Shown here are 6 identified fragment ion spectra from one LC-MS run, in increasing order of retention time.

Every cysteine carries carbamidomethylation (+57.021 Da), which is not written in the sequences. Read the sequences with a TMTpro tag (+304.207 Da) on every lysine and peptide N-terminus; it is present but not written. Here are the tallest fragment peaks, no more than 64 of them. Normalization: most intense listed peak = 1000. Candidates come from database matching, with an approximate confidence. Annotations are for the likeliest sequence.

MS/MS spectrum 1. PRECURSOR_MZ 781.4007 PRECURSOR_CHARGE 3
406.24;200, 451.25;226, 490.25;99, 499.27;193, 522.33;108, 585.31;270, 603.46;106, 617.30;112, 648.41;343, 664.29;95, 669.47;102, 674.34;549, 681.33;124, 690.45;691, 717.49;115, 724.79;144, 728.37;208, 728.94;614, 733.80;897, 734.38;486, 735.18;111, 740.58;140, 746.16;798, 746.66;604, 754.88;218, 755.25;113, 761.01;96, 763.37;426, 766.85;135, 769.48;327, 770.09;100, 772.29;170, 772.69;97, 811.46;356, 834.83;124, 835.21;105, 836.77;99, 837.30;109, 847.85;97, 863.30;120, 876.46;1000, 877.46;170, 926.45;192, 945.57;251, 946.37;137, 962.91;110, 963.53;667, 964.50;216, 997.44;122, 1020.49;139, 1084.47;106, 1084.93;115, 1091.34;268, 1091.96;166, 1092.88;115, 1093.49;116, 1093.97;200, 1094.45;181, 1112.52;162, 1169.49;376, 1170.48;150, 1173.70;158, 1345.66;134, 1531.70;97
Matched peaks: [(406.24, "y7++"), (499.27, "y9++"), (585.31, "y11++"), (617.30, "y5"), (648.41, "b3"), (674.34, "y6"), (690.45, "y13++"), (733.80, "y14++"), (766.85, "b12++"), (811.46, "y7"), (834.83, "b13++"), (847.85, "y16++"), (863.30, "b14++"), (876.46, "b5"), (877.46, "b5 iso1"), (926.45, "y8"), (945.57, "b6-H2O"), (946.37, "b6-H2O iso1"), (962.91, "y18++"), (963.53, "b6"), (964.50, "b6 iso1"), (997.44, "y9"), (1020.49, "b17++"), (1084.47, "b18++"), (1094.45, "y10-H2O"), (1112.52, "y10"), (1169.49, "y11"), (1170.48, "y11 iso1"), (1173.70, "b8"), (1345.66, "b10"), (1531.70, "b12")]
First choice: LTELDSPIGDADHGSNLQR (confidence 99%)
Chemical formula: C92[13C]7H161N27[15N]2O36

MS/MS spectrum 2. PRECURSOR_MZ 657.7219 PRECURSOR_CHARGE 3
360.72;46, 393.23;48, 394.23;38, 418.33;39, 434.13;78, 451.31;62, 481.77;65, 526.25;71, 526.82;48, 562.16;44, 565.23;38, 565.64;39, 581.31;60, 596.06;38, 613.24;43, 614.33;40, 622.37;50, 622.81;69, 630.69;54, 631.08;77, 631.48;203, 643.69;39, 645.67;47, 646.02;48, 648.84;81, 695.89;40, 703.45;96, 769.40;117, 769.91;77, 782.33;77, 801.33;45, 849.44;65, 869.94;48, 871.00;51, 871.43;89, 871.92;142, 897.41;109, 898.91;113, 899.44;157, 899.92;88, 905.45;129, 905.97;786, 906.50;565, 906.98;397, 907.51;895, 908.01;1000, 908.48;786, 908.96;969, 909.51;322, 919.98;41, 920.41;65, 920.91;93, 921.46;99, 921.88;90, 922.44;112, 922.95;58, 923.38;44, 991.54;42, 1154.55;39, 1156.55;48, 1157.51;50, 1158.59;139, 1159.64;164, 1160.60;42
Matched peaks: [(526.25, "b7++"), (581.31, "b2"), (695.89, "y10++"), (703.45, "y3-NH3"), (769.40, "y11++"), (899.44, "b11++"), (991.54, "y6")]
First choice: EFAQSLAAELKR (confidence 90%)
Chemical formula: C76[13C]14H149N19[15N]4O25

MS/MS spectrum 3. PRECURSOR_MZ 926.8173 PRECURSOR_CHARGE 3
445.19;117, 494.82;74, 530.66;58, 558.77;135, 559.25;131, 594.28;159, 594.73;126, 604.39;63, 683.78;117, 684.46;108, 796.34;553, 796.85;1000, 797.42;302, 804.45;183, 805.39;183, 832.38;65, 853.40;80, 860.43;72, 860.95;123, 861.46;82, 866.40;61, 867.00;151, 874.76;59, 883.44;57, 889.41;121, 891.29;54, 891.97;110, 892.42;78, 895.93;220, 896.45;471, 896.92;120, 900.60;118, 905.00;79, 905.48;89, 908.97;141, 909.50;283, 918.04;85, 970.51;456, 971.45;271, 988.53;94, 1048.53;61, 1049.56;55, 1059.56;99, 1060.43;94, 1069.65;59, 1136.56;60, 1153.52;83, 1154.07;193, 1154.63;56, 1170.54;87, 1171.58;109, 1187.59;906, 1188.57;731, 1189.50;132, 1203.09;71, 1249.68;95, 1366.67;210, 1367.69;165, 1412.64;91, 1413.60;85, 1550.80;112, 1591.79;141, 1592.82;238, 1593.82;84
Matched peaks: [(494.82, "b6++"), (604.39, "a3"), (683.78, "y14++"), (796.85, "y16++"), (832.38, "y17++"), (860.95, "y18++"), (861.46, "a5"), (889.41, "b5"), (896.45, "y19++"), (905.48, "b15++"), (970.51, "y10"), (971.45, "y10 iso1"), (988.53, "b6"), (1059.56, "b7"), (1069.65, "y11"), (1153.52, "y12-NH3"), (1170.54, "y12"), (1187.59, "b9"), (1188.57, "b9 iso1"), (1203.09, "b22++"), (1366.67, "y14"), (1367.69, "y14 iso1"), (1412.64, "b11"), (1413.60, "b11 iso1"), (1591.79, "y16")]
First choice: DPDWAVAGAPQPVTVPVDAAAAAER (confidence 90%)
Chemical formula: C117[13C]7H193N31[15N]2O39

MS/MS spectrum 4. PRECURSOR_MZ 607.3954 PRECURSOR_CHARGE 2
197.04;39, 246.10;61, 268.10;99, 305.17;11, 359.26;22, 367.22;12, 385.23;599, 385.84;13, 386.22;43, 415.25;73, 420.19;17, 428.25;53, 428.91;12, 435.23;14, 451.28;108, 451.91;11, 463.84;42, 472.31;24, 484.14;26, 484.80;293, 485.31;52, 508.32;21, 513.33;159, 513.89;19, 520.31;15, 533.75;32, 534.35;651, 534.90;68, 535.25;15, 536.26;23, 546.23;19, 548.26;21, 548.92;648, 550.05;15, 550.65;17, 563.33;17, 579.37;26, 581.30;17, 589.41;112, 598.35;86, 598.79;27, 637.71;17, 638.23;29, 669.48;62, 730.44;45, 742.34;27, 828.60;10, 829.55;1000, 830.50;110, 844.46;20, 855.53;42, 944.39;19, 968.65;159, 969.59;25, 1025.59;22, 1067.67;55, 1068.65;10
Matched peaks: [(385.23, "y4"), (484.14, "y5"), (485.31, "b2-H2O"), (579.37, "y6-H2O"), (589.41, "a3"), (598.35, "p-H2O++"), (730.44, "b4"), (829.55, "b5"), (830.50, "b5 iso1"), (1025.59, "b7")]
First choice: VVNIVPVAV (confidence 90%)
Chemical formula: C51[13C]7H101N11[15N]2O14

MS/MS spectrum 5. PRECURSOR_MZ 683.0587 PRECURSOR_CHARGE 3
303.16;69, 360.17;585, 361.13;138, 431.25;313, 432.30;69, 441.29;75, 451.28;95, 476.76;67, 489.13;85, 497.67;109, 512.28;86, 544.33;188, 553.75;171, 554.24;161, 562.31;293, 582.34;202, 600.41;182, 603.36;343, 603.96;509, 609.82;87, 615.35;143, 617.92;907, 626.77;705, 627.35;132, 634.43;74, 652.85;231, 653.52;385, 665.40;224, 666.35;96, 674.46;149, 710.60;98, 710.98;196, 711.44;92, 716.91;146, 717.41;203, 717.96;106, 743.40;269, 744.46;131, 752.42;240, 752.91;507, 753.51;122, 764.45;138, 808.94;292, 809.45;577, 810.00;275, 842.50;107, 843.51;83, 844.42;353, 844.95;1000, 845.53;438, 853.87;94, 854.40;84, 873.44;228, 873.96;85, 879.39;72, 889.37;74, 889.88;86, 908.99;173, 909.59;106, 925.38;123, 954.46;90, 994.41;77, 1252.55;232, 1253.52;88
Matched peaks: [(303.16, "y3"), (360.17, "y4"), (361.13, "y4 iso1"), (431.25, "y5"), (432.30, "y5 iso1"), (544.33, "y6"), (603.36, "b9++"), (615.35, "y7"), (652.85, "b10++"), (717.41, "b12++"), (743.40, "y9"), (744.46, "y9 iso1"), (752.91, "b13++"), (809.45, "b14++"), (842.50, "y10"), (844.95, "b15++"), (873.44, "b16++"), (908.99, "b17++")]
First choice: QAGVFADLVVGAALAGAGR (confidence 90%)
Chemical formula: C85[13C]7H152N24[15N]2O26

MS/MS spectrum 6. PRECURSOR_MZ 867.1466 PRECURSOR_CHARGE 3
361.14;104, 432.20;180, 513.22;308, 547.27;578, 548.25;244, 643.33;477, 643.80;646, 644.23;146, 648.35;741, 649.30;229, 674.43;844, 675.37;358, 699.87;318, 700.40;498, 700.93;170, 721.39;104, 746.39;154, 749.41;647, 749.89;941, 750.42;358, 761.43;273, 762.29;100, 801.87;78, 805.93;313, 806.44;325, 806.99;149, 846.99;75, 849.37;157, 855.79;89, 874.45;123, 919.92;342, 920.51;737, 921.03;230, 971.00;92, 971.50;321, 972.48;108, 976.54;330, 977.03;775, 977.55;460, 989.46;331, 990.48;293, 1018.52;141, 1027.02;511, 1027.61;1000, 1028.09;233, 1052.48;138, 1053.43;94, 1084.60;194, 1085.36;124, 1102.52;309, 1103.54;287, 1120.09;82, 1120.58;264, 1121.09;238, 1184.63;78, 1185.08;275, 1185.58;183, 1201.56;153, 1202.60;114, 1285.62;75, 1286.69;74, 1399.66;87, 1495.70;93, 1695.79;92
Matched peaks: [(361.14, "y3"), (432.20, "y4"), (547.27, "y5"), (548.25, "y5 iso1"), (648.35, "y6"), (649.30, "y6 iso1"), (674.43, "b4"), (675.37, "b4 iso1"), (699.87, "b11++"), (749.89, "b12++"), (761.43, "y7"), (762.29, "y7 iso1"), (806.44, "b13++"), (874.45, "y8"), (920.51, "b15++"), (971.50, "b7"), (977.03, "b16++"), (989.46, "y9"), (1027.02, "b17++"), (1084.60, "b18++ or y10-H2O"), (1102.52, "y10"), (1120.58, "b19++"), (1185.08, "b20++"), (1201.56, "y11"), (1202.60, "y11 iso1"), (1285.62, "b10"), (1286.69, "b10 iso1")]
First choice: AQGIPTVENALVLDLLTDAEGR (confidence 99%)
Chemical formula: C107[13C]7H192N28[15N]2O38

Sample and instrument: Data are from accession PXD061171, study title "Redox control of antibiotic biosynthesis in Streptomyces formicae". Origin (species): Streptomyces formicae. Biomass from SFM agar (5 days, cellophane) lysed in SDS, chloroform/methanol precipitation, trypsin digestion in SDC, TMT16plex labelling, pooled, high-pH reversed-phase fractionation, LC-MS/MS on Orbitrap Eclipse. Recorded for this sample: material: whole-cell biomass; medium: SFM agar; time: 5 days growth. Peptides were produced with trypsin as the protease. Run on Orbitrap Eclipse, fragmented with CID. Fragment masses are of low resolution, good to about 0.5 m/z.